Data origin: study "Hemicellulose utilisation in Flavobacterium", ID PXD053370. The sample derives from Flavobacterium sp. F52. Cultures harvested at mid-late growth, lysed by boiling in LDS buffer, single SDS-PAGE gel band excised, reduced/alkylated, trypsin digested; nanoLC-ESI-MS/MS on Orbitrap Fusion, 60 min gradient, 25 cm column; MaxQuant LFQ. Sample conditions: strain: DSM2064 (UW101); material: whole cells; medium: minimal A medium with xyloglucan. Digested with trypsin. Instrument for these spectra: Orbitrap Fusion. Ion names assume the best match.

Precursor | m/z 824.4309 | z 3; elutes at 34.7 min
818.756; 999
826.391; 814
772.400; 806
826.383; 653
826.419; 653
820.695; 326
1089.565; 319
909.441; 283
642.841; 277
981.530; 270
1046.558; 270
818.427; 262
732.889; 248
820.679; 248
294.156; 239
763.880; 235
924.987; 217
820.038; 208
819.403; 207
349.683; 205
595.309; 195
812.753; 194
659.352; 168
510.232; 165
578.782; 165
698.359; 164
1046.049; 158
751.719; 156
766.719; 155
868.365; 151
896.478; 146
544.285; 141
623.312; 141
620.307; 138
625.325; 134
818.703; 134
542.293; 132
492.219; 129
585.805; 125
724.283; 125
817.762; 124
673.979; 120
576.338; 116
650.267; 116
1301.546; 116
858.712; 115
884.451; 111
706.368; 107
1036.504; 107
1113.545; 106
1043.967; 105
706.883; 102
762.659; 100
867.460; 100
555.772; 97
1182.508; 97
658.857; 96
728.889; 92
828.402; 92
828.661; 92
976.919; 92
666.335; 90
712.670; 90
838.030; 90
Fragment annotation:
658.857,y11++
896.478,y15++
924.987,y16++ +G
981.530,y17++ +L
1046.049,y18++ +E
1089.565,y19++ +S
772.400,y20+++ +H
294.156,b3 +GVH
510.232,b5 +SE
623.312,b6 +L
706.368,b13++
763.880,b14++ +D
884.451,b16++ +QL
1113.545,b20++
585.805,y10-H2O++
492.219,b5-H2O
819.403,b15-NH3++
818.427,p-H2O+++
818.756,p-NH3+++
1046.558,y18++ iso1
Peptide: GVHSELGTLNFKQDQLESELVK - 90%
Elemental formula: C108H175N29O37; Error: +0.2 ppm; Matched intensity: 39%; Bond coverage: 11 of 21; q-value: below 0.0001; Residues the ladder does not order: G1-V2, T8-F11, K12-Q13, Q15-L16, E17-L20, V21-K22